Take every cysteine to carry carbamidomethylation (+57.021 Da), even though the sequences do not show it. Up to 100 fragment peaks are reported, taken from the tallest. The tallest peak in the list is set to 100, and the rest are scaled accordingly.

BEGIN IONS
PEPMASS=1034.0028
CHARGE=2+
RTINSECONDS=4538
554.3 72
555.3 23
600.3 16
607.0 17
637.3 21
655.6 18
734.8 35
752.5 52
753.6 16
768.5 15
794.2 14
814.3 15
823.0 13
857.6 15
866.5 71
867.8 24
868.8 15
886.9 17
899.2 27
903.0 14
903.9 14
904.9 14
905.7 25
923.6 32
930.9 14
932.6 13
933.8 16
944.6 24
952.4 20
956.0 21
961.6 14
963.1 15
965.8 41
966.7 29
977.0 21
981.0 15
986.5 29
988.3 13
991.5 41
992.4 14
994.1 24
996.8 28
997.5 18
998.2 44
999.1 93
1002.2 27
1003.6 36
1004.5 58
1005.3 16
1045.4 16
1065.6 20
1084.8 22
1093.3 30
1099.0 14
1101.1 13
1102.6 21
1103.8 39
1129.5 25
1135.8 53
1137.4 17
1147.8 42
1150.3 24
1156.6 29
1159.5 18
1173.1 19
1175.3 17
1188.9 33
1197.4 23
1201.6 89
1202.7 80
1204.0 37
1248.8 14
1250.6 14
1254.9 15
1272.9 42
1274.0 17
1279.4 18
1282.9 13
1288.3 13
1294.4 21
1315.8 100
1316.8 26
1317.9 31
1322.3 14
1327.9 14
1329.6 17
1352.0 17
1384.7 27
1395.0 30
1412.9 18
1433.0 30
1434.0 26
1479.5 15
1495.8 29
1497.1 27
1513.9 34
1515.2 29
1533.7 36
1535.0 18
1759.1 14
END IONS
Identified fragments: y4 554.3, y5 655.6, y6 752.5, y7 866.5, y8 965.8, y10 1135.8, y11 1272.9, y12 1433.0, y13 1533.7, y15++ 905.7, b8 932.6, b9 1003.6, b10 1102.6, b11 1201.6, b12 1315.8, b13 1412.9, b14 1513.9, b14-H2O 1495.8, y4 M+1 555.3, y6 M+1 753.6, y8 M+1 966.7, b11 M+1 1202.7, y11 M+1 1274.0, b12 M+1 1316.8, y12 M+1 1434.0
Peptide matches: {"GTVFETCHAVVNPTPFYK": "99%"}
Molecular formula: C95H139N23O27S
Calculated mass: 2065.9931 Da
Precursor mass error: -1.0 ppm
Share of listed intensity explained: 37%
Cleavages seen: 11 of 17
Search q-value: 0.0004
Stretches of unproven order: G1-V3, F4-E5, P15-K18

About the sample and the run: The sample was sourced from Gallus gallus. Experimental condition: strain: Lohmann Tradition laying hens; material: egg vitelline membrane; time: 0 days (freshly laid); treatment: none (freshly laid). The enzyme used for digestion was trypsin. Spectra were acquired on LTQ Orbitrap Velos. Low-resolution MS/MS; allow 0.5 m/z on fragment masses.